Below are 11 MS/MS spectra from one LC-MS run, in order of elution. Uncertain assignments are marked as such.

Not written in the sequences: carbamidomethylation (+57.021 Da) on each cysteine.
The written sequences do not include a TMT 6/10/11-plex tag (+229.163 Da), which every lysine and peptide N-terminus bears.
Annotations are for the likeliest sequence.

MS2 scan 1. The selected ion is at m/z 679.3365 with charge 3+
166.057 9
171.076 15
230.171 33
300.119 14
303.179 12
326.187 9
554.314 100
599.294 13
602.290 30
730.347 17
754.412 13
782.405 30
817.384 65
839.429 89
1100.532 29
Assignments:
- b4, 554.314
- b7, 839.429
- y9, 817.384
- whole tag, 230.171
- b6, 782.405
- y6, 602.290
- y12, 1100.532
- y8, 730.347
- int(P(+15.99)G), 171.076
- int(P(+15.99)GE), 300.119
- a6, 754.412
- y13++, 599.294
- y3, 303.179
Matches:
- GPP(+15.99)GPMGPP(+15.99)GLSGAP(+15.99)GEAGR | very low, 35%

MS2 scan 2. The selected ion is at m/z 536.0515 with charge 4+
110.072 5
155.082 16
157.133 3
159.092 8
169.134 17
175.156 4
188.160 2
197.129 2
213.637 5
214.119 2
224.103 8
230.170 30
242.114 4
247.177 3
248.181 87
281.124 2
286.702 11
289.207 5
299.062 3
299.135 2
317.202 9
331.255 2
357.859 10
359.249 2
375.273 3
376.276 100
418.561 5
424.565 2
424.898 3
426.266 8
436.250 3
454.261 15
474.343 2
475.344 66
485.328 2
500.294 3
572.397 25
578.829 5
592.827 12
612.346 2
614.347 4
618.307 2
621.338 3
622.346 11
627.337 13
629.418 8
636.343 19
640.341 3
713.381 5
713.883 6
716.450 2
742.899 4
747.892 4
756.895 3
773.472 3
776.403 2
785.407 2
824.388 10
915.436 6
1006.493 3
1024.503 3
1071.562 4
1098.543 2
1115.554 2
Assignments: no ion series assigned
Matches: no confident match

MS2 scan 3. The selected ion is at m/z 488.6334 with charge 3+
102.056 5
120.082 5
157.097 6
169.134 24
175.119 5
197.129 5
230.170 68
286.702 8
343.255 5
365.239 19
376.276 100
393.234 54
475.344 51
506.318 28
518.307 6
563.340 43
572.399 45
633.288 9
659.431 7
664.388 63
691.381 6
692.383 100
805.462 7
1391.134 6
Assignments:
- y1, 376.276
- b4, 692.383
- whole tag, 230.170
- a4, 664.388
- b1, 393.234
- y2, 475.344
- y3, 572.399
- b3, 563.340
- b2, 506.318
- int(PV-CO), 169.134
- a1, 365.239
- y3++, 286.702
- b5, 805.462
- y4, 659.431
- int(PV), 197.129
- imm(E), 102.056
Matches:
- YIGEISPVK | very high, 99%
Monoisotopic mass: 1462.8801 Da
Species: Danio rerio

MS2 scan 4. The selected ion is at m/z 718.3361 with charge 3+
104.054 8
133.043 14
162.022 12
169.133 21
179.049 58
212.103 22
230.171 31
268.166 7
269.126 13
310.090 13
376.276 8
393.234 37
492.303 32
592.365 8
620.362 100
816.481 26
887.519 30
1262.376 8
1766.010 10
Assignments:
- b3, 620.362
- y1, 179.049
- b1, 393.234
- b2, 492.303
- whole tag, 230.171
- b6, 887.519
- b5, 816.481
- int(PN), 212.103
- imm(C(cam)), 133.043
- y2, 310.090
- int(PNG), 269.126
- a3, 592.365
- imm(M), 104.054
- int(PVA), 268.166
Matches:
- YVQPVALPNGCAADGTMC | high, 90%
Monoisotopic mass: 2151.9954 Da

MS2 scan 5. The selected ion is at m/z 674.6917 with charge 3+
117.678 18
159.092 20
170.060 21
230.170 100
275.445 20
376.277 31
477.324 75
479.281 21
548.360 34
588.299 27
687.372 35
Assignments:
- whole tag, 230.170
- y2, 477.324
- b4, 687.372
- y3, 548.360
- y1, 376.277
- b3, 588.299
- imm(W), 159.092
Matches:
- TPCVVNCAGVWATK at M+1 | high, 90%
Monoisotopic mass: 2020.0640 Da
Species: Danio rerio

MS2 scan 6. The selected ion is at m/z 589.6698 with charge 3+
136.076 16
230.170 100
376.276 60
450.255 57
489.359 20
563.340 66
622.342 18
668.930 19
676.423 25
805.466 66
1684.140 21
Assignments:
- whole tag, 230.170
- b5, 805.466
- b3, 563.340
- y1, 376.276
- b2, 450.255
- b4, 676.423
- y2, 489.359
- imm(Y), 136.076
Matches:
- YGILELDEDLK at M+1 | very high, 99%
Monoisotopic mass: 1764.9915 Da
Species: Danio rerio

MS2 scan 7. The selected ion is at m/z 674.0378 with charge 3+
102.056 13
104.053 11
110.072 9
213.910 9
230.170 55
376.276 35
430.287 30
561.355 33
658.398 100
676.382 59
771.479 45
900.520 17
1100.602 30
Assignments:
- b4, 658.398
- y4, 676.382
- whole tag, 230.170
- b5, 771.479
- y1, 376.276
- y3, 561.355
- b2, 430.287
- b8, 1100.602
- b6, 900.520
- imm(E), 102.056
- imm(M), 104.053
Matches:
- SIVELEAEMLN(+0.98)GQK | high, 90%
Monoisotopic mass: 2019.0964 Da
Species: Danio rerio

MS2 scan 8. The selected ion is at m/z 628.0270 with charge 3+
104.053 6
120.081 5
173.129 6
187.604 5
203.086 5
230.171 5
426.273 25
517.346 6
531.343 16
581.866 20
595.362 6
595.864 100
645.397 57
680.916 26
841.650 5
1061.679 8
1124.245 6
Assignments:
- b6++, 595.864
- b7++, 645.397
- b8++, 680.916
- b3++, 426.273
- b5++, 531.343
- b5, 1061.679
- imm(M), 104.053
- int(AM), 203.086
- whole tag, 230.171
Matches:
- KYTPLEVAMATVT | high, 90%
Monoisotopic mass: 1881.0687 Da
Species: Danio rerio

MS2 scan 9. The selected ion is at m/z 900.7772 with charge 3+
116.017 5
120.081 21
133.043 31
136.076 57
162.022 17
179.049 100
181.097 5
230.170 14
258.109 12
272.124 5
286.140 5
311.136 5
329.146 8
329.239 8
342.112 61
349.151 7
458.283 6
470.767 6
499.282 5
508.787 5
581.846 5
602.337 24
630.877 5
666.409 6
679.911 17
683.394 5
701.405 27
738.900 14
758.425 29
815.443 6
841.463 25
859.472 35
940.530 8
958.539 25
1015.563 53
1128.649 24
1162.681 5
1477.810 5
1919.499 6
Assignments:
- y1, 179.049
- y2, 342.112
- imm(Y), 136.076
- b9, 1015.563
- b7, 859.472
- imm(C(cam)), 133.043
- b6, 758.425
- b5, 701.405
- b7-H2O, 841.463
- b8, 958.539
- b10, 1128.649
- b4, 602.337
- imm(F), 120.081
- whole tag, 230.170
- int(QE), 258.109
- b1, 329.239
- int(AQE), 329.146
- b8-H2O, 940.530
- int(SNF), 349.151
- b2, 458.283
- int(GDV), 272.124
- int(LGD), 286.140
- b5-H2O, 683.394
- int(AQE-H2O), 311.136
Matches:
- VEGSVGTVGISNFAQEALGDVVYC | high, 90%
Monoisotopic mass: 2699.3315 Da
Species: Danio rerio

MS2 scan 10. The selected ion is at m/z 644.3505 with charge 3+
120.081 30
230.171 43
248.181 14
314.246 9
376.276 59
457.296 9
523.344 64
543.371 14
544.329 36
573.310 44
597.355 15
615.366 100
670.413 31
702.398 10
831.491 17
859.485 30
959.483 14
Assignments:
- b4, 615.366
- y2, 523.344
- y1, 376.276
- whole tag, 230.171
- b3, 544.329
- y3, 670.413
- b6, 859.485
- imm(F), 120.081
- a6, 831.491
- b4-H2O, 597.355
- y5, 959.483
- b2, 457.296
Matches:
- NLSAPFICEFFK | very high, 99%
Monoisotopic mass: 1930.0428 Da
Species: Danio rerio

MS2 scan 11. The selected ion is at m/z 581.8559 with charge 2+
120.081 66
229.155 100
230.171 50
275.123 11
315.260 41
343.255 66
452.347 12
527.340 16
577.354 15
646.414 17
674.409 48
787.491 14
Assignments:
- y2, 229.155
- imm(F), 120.081
- b1, 343.255
- whole tag, 230.171
- b4, 674.409
- a1, 315.260
- a4, 646.414
- b3, 527.340
- b5, 787.491
Matches:
- IPSFIFPL | very high, 99%
Monoisotopic mass: 1161.7001 Da
Species: Danio rerio

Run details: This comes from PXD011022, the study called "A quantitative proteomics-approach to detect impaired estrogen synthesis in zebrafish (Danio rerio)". Source species: Danio rerio. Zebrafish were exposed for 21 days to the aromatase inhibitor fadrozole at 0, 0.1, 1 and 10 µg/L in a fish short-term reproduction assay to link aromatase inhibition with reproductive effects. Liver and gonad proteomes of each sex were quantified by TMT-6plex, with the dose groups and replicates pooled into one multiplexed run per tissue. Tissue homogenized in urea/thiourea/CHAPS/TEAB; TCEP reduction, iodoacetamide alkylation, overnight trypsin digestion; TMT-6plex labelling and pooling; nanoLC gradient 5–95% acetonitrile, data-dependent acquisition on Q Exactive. Experimental condition: material: liver; time: 21 days exposure. The protein sample was treated with trypsin for digestion. For these measurements the instrument was Q Exactive.